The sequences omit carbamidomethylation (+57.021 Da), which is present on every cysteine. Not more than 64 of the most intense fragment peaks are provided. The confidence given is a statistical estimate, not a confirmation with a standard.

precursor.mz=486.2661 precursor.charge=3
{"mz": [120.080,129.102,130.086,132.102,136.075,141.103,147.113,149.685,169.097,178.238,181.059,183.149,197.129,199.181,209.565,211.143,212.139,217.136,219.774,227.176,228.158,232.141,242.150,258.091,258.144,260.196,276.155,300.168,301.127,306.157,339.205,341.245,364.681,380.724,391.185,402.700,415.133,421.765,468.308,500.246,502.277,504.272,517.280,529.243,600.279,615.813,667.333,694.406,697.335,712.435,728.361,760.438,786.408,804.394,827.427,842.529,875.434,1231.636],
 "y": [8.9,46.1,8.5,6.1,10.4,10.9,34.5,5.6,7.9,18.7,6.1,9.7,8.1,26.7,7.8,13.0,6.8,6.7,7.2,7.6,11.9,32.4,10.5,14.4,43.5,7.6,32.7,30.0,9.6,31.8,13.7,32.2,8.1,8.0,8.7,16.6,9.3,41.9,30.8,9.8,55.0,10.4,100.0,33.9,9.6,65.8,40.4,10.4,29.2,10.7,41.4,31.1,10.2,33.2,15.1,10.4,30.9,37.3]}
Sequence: KQENLDVLPCLK
Estimated confidence: 0.99
Runners-up: nothing close
Chemical formula: C63H109N17O20S | Monoisotopic mass: 1455.7756 Da | Precursor mass error: +0.6 ppm | Share of listed intensity explained: 23% | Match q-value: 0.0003 | Order not shown by the fragments: K1-N4, L5-D6, P9-C10
Fragment assignments: 120.080 = b2-H2O^2 | 129.102 = y1-H2O | 130.086 = y1-NH3 | 147.113 = y1 | 260.196 = y2 | 364.681 = b6^2 | 500.246 = b4 | 517.280 = y4 | 728.361 = b6 | 827.427 = b7

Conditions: The study's record names Spodoptera frugiperda and Trichoplusia ni. Sample details: strain: High Five; material: cells; extract: tryptic peptides, high pH reversed-phase prefractionated; method: MaxQuant Andromeda peak list, HCD FTMS. Digestion: trypsin. The peak lists were processed by MaxQuant, which moves fragments of known charge to their 1+ m/z.